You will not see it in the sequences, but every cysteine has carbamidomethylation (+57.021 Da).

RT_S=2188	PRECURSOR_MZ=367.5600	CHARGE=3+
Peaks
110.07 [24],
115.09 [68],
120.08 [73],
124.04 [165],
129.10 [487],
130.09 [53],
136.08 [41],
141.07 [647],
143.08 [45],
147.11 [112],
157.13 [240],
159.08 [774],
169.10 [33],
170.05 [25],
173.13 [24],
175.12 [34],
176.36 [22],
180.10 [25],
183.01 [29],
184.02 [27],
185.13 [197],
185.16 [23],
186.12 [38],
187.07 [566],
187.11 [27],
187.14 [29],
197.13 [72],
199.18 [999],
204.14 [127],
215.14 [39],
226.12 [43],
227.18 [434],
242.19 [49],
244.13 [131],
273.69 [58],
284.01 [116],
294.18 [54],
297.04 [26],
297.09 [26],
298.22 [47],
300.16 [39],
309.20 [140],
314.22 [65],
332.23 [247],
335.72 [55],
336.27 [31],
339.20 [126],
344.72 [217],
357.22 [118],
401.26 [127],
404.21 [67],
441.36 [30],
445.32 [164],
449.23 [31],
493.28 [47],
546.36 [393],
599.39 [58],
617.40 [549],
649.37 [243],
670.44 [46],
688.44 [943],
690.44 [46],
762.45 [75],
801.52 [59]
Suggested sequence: GELLAATLKGK
Probability correct: 90%
Alternatives: none
Formula: C49H89N13O15; Calculated mass: 1099.6601 Da; Mass error: -1.8 ppm; Intensity explained: 78%; Source protein: KICSTOR complex protein kaptin (KPTN, Q9Y664); Residues: 39-49
Interpreted peaks: [(115.09, "AA-CO internal"), (129.10, "y1-H2O"), (130.09, "y1-NH3"), (143.08, "AA internal"), (147.11, "y1"), (157.13, "LA-CO internal"), (159.08, "a2"), (185.13, "LA internal"), (186.12, "y2-H2O"), (187.07, "b2"), (187.11, "y2-NH3"), (187.14, "TL-CO internal"), (197.13, "TL-H2O internal"), (199.18, "LL-CO internal"), (204.14, "y2"), (215.14, "TL internal"), (226.12, "AAT-H2O internal"), (227.18, "LL internal"), (242.19, "LK internal"), (244.13, "AAT internal"), (273.69, "y5²⁺"), (298.22, "LLA internal"), (300.16, "b3"), (309.20, "y6²⁺"), (314.22, "y3-H2O"), (332.23, "y3"), (335.72, "y7-H2O²⁺"), (344.72, "y7²⁺"), (357.22, "LAAT internal"), (401.26, "y8²⁺"), (445.32, "y4"), (546.36, "y5"), (599.39, "y6-H2O"), (617.40, "y6"), (688.44, "y7"), (801.52, "y8")]

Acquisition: Sample species: Homo sapiens. Proteins were proteolysed with trypsin. Peptides were fragmented with HCD.